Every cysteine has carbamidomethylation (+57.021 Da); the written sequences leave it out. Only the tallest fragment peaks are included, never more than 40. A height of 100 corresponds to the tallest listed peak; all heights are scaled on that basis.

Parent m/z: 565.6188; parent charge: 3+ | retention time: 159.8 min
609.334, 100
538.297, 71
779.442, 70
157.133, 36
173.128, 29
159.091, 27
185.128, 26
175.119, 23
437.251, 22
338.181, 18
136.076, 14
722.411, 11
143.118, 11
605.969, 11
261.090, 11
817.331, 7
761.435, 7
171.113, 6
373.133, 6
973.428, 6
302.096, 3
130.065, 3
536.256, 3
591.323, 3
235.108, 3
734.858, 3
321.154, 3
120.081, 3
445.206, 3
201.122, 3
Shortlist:
- ALMEAGEDVGLATVYR, very strong, 99%
Precursor mass error: +0.0 ppm
Cleavages seen: 10 of 15
From protein: Ferric uptake regulation protein (fur, Q52083)
Protein positions: 41-56
Precursor neutral mass: 1693.835 Da
Order taken from the database: A1-L2, M3-E4, A5-D8
Identified fragments: imm. Y (136.076) | internal GL-CO (143.118) | a2+ (157.133) | internal GL (171.113) | internal TV-CO (173.128) | y1+ (175.119) | b2+ (185.128) | internal TV (201.122) | internal ME (261.090) | internal GED (302.096) | y2-NH3+ (321.154) | y2+ (338.181) | internal AGED (373.133) | y3+ (437.251) | b4+ (445.206) | y4+ (538.297) | y5-H2O+ (591.323) | y5+ (609.334) | y6+ (722.411) | y7-H2O+ (761.435) | y7+ (779.442) | b8+ (817.331) | b10+ (973.428)

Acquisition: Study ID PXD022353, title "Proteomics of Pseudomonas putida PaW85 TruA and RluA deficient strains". Organism: Pseudomonas putida KT2440. Sample conditions: strain: PaW85 (KT2440 isogenic); material: whole cells; genotype: wild type; medium: M9 glucose + casamino acids; time: mid-log phase. enzyme=trypsin. The instrument in this experiment was LTQ Orbitrap XL.